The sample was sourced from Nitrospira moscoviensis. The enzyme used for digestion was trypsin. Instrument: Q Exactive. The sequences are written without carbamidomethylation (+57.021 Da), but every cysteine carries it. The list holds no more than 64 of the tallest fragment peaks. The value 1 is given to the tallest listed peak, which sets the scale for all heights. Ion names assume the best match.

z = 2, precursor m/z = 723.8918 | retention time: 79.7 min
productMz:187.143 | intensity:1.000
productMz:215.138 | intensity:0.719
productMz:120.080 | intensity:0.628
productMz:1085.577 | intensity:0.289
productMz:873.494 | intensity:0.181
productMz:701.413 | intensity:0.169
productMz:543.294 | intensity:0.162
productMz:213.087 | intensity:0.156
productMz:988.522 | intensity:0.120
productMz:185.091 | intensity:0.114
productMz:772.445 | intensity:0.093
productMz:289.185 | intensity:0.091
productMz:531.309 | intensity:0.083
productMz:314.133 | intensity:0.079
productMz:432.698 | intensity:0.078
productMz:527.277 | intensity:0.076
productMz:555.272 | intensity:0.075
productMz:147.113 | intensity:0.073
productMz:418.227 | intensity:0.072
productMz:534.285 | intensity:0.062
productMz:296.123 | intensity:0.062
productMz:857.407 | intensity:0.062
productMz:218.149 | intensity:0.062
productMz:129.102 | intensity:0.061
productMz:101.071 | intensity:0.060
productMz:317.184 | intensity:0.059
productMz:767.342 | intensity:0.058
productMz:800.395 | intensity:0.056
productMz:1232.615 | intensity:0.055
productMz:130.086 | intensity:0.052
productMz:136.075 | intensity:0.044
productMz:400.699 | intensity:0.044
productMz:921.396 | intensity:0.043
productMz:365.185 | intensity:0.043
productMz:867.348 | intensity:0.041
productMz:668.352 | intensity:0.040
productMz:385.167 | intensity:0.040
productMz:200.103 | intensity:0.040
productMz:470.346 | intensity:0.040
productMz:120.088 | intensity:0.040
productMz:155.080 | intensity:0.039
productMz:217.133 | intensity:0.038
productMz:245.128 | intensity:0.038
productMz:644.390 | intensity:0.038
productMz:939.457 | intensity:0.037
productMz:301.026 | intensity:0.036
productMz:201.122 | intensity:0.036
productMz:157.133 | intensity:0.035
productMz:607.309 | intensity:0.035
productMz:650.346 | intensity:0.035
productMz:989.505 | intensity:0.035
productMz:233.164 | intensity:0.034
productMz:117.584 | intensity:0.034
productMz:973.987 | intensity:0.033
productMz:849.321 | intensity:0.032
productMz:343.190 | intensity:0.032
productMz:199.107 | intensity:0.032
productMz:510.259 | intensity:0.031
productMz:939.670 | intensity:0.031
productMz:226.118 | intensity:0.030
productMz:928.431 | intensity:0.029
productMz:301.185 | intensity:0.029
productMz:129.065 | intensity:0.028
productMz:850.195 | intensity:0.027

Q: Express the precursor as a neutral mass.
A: 1445.769 Da, calculated as (m/z − 1.00728) × 2.

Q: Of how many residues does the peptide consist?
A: Residues: 14.

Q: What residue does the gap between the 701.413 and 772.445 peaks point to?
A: That is a gap of 71.032, so it matches alanine (A) (residue mass 71.037).

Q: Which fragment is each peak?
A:
101.071 int(AG-CO)
120.080 imm F
129.065 int(AG)
129.102 y1-H2O
130.086 y1-NH3
147.113 y1
185.091 int(PD-CO)
187.143 a2
201.122 y2-NH3
213.087 int(PD)
215.138 b2
217.133 int(FP-CO)
218.149 y2
245.128 int(FP)
289.185 y3
296.123 int(PDT-H2O)
314.133 int(PDT)
385.167 int(PDTA)
418.227 y4
531.309 y5
534.285 y11-H2O 2+
543.294 y11 2+
555.272 int(PDTAGL)
644.390 y6
701.413 y7
772.445 y8
873.494 y9
988.522 y10
1085.577 y11

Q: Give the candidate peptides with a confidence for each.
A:
* TLFPDTAGLIEAAK | very strong, 99%